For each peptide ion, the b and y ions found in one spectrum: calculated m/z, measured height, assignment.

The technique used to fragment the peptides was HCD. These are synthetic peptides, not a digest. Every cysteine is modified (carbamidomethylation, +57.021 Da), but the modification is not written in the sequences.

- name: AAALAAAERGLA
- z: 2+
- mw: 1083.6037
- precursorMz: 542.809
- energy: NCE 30
758.416   999 y(8); 687.378   809 y(7); 214.119   659 b(3);
616.341   380 y(6); 327.203   270 b(4); 143.081   220 b(2);
871.500   200 y(9); 398.240   190 b(5); 545.304   150 y(5);
942.537   130 y(10); 882.479   100 b(10); 416.262   60 y(4);
469.277   60 b(6); 436.253   30 y(9) 2+; 825.458   30 b(9);
441.743   20 b(10) 2+; 260.160   10 y(3); 540.314   10 b(7)

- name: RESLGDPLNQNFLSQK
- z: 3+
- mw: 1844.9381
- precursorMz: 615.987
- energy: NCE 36
658.315   999 b(6); 362.203   170 y(3); 755.368   160 b(7);
978.500   130 y(8); 543.289   110 b(5); 868.452   100 b(8);
736.399   90 y(6); 378.188   80 b(7) 2+; 622.356   80 y(5);
475.287   70 y(4); 147.113   60 y(1); 486.267   50 b(4);
275.171   30 y(2); 373.183   30 b(3); 737.388   30 y(13) 2+;
864.457   30 y(7); 982.495   30 b(9); 286.151   20 b(2);
329.661   20 b(6) 2+; 555.781   20 b(10) 2+

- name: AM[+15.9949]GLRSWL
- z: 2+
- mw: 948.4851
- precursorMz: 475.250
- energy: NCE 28
731.420   999 y(6); 132.102   240 y(1); 818.398   150 b(7);
219.080   110 b(2); 439.731   80 y(7) 2+; 561.314   60 y(4);
674.398   60 y(5); 409.703   50 b(7) 2+; 545.286   40 b(5);
632.318   40 b(6); 878.455   40 y(7); 276.101   30 b(3);
318.181   10 y(2)

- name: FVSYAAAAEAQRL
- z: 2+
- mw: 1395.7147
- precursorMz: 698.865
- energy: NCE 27
247.144   999 b(2); 1150.585   809 y(11); 829.453   749 y(8);
758.416   619 y(7); 687.378   569 y(6); 900.490   519 y(9);
334.176   450 b(3); 616.341   340 y(5); 487.299   320 y(4);
1063.553   210 y(10); 288.203   150 y(2); 416.262   130 y(3);
568.277   100 b(5); 639.314   60 b(6); 497.239   40 b(4);
710.351   40 b(7); 450.749   20 y(9) 2+; 532.280   20 y(10) 2+;
575.796   20 y(11) 2+; 633.317   20 b(12) 2+; 781.388   20 b(8);
1249.654   20 y(12); 415.230   10 y(8) 2+; 910.430   10 b(9)